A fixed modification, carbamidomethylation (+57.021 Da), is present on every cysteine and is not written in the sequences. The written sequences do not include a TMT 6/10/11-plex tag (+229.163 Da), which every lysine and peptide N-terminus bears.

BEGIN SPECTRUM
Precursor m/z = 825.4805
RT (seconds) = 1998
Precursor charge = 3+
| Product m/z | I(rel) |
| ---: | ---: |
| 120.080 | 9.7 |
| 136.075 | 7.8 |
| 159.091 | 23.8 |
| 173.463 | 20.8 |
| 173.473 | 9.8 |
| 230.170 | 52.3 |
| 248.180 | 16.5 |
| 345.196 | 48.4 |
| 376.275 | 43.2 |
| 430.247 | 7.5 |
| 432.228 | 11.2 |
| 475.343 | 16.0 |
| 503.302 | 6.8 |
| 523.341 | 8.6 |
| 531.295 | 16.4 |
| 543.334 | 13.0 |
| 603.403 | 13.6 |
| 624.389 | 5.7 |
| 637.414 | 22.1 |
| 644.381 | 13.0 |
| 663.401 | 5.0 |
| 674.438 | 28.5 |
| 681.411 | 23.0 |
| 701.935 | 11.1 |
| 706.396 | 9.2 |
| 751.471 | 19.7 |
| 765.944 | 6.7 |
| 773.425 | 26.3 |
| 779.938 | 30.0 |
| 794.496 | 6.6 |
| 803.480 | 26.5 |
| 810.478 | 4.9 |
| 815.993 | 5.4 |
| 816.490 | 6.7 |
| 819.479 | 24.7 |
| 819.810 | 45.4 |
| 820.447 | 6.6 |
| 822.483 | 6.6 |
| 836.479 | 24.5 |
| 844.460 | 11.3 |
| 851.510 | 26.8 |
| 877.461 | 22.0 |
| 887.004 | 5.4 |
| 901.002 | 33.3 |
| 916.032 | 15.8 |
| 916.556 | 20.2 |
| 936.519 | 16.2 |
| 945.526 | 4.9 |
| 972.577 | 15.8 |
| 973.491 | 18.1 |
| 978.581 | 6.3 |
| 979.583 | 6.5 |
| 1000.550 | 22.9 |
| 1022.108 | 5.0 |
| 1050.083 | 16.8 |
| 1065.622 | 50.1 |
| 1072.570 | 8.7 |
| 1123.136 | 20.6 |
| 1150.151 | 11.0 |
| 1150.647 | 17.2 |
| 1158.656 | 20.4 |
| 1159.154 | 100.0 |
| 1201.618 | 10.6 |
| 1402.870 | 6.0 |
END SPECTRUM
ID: N[+0.9840]SVLEAEVEKLEAQVK
Assignment confidence: 99%
Modified residues: deamidation on N1
Molecular formula: C101[13C]12H191N22[15N]3O35
Calculated mass: 2473.4248 Da
Bonds covered: 15 of 15
Taxon: Chaetomium thermophilum
Measured neutral mass: 2473.420 Da
Order not shown by the fragments: none
Explained peaks: 376.28 (y1) | 475.34 (y2) | 603.40 (y3) | 674.44 (y4) | 803.48 (y5) | 916.56 (y6) | 637.41 (y7^2) | 1402.87 (y8) | 701.94 (y8^2) | 751.47 (y9^2) | 815.99 (y10^2) | 851.51 (y11^2) | 916.03 (y12^2) | 972.58 (y13^2) | 1022.11 (y14^2) | 1065.62 (y15^2) | 345.20 (b1) | 432.23 (b2) | 531.30 (b3) | 644.38 (b4) | 773.43 (b5) | 844.46 (b6) | 1072.57 (b8) | 1201.62 (b9) | 779.94 (b10^2) | 836.48 (b11^2) | 901.00 (b12^2) | 936.52 (b13^2) | 1000.55 (b14^2) | 1050.08 (b15^2) | 503.30 (a3) | 819.48 (p-H2O^3) | 819.81 (p-NH3^3) | 230.17 (cleaved tag) | 816.49 (y10^2+i)

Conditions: This sample is of Thermochaetoides thermophila origin. Recorded for this sample: strain: CGMCC 3.17990; material: mycelium; medium: CCM medium; time: 3 days growth; temperature: 30, 50 and 55 °C mixed in one TMT set; fraction: 10. For digestion, trypsin was used. Tandem mass spectra were obtained on Q Exactive Plus by means of HCD fragmentation.